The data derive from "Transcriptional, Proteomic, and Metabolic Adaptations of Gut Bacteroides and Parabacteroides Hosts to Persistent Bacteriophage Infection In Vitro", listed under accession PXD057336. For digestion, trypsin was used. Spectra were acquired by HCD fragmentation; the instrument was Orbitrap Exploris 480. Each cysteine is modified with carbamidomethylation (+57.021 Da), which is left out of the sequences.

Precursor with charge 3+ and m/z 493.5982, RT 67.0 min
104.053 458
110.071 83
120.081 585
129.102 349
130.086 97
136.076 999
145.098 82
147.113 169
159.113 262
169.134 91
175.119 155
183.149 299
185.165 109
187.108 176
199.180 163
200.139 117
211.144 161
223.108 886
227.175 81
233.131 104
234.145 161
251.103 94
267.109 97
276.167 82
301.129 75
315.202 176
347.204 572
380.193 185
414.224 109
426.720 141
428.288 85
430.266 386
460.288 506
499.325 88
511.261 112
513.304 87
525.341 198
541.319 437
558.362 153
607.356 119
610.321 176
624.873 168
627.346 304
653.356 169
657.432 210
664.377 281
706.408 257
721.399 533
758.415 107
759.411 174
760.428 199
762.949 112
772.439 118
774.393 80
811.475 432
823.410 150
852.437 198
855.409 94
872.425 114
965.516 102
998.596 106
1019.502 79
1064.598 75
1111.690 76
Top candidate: KDGIVNMGGFIATR
Confidence: almost certain, 99%
Modifications: none | Elemental formula: C64H107N19O19S | Theoretical neutral mass: 1477.7711 Da | Error: +1.1 ppm | Share of listed intensity explained: 33% | Cleavages seen: 9 of 13 | Precursor neutral mass: 1477.773 Da
Labelled peaks: 120.081: immonium F, 347.204: y3+, 721.399: y7+, 460.288: y4+, 104.053: immonium M, 627.346: b6+, 664.377: y6+, 852.437: y8+, 610.321: b6-NH3+, 175.119: y1+, 426.720: y8++, 607.356: y5+, 872.425: b9+, 855.409: b9-NH3+, 513.304: b5+, 276.167: y2+, 1019.502: b10+
Further peaks fit a co-eluting peptide: VSYPIYHINNIVKPVSK/4 at m/z 493.53, with 147.113: y1+, 187.108: b2+, 234.145: y2+, 430.266: y4+, 558.362: y5+, 657.432: y6+, 998.596: y9+, 1111.690: y10+